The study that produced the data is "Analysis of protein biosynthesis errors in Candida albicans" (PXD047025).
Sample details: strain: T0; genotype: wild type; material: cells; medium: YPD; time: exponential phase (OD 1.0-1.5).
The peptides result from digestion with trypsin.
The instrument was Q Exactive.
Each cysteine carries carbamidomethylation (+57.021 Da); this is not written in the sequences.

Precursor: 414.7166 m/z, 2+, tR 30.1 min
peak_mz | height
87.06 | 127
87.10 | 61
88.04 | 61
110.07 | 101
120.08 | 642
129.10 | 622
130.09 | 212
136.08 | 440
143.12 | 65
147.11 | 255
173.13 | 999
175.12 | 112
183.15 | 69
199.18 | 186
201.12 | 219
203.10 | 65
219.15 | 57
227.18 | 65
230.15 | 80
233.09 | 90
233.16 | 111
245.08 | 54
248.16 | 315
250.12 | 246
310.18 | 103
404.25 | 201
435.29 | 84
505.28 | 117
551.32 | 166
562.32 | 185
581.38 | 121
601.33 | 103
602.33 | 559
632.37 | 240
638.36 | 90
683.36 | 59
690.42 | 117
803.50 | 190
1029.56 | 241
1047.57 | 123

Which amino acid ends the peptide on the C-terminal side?
That is lysine (K).

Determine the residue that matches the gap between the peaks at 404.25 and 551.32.
Here the gap is 147.07, a match for phenylalanine (F) with its residue mass of 147.07.

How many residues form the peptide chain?
Residues: 7.

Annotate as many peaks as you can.
a1 (87.06), imm F (120.08), y1-H2O (129.10), y1-NH3 (130.09), imm Y (136.08), y1 (147.11), y2-H2O (230.15), y2 (248.16), a2 (250.12), y4 (404.25), y5 (551.32)

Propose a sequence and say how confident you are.
1. NYFGVTK (confidence 0.95)